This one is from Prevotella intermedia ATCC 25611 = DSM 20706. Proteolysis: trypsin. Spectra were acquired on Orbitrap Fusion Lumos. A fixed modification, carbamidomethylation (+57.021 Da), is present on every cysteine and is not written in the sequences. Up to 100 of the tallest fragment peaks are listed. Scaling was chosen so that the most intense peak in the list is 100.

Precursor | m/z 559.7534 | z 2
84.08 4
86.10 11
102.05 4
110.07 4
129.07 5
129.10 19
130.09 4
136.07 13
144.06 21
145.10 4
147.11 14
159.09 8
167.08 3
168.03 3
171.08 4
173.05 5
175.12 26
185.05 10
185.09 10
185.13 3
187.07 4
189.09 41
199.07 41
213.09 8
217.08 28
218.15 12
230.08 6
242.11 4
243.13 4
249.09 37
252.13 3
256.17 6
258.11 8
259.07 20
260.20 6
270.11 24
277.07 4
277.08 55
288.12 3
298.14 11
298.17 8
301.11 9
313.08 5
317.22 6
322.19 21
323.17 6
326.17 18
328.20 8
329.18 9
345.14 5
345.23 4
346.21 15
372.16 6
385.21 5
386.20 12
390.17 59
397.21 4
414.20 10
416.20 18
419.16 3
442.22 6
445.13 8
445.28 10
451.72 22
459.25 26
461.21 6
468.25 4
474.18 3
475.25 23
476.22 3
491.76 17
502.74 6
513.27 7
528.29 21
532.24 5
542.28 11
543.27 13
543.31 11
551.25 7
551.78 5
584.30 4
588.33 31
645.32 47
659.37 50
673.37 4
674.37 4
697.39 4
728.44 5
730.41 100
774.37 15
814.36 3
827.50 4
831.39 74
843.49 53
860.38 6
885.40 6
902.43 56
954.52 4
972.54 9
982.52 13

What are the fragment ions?
175.12 y1 +R, 322.19 y2 +F, 459.25 y3 +H, 645.32 y4 +W, 323.17 y4^2+, 774.37 y5 +E, 831.39 y6 +G, 416.20 y6^2+, 902.43 y7 +A, 451.72 y7^2+, 217.08 b2 +DT, 288.12 b3 +A, 345.14 b4 +G, 474.18 b5 +E, 442.22 y3-NH3, 814.36 y6-NH3, 885.40 y7-NH3, 199.07 b2-H2O, 270.11 b3-H2O, 189.09 a2, 258.11 internal AGE, 102.05 imm(E), 110.07 imm(H), 159.09 imm(W)

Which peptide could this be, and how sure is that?
DTAGEWHFR, 0.99
Probable co-eluting peptide: M[+15.9949]ELAALEQAK/2 at m/z 560.29, with 147.11 y1, 218.15 y2, 277.08 b2, 346.21 y3, 390.17 b3, 461.21 b4, 475.25 y4, 532.24 b5, 588.33 y5, 659.37 y6, 730.41 y7, 843.49 y8, 972.54 y9